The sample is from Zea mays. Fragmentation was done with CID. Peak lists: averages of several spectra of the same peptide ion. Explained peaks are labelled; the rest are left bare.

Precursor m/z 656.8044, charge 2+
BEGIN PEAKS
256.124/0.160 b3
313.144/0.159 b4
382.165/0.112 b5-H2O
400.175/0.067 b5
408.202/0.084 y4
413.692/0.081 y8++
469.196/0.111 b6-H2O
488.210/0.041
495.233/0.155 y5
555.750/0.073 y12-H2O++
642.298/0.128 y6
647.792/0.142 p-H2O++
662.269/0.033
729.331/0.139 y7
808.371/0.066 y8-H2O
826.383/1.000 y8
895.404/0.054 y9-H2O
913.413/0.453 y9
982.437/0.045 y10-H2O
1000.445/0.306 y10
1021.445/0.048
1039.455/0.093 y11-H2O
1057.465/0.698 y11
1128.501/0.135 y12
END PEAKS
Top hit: (+42.01)-AAAGSSPSFSSSSK
Posterior probability: 99%
Modified residues: acetylation on the N-terminus | Elemental formula: C54H85N15O23 | Monoisotopic mass: 1311.5943 Da | Intensity explained: 97% | Bonds covered: 9 of 13 | Order not shown by the fragments: A1-A2, S11-K14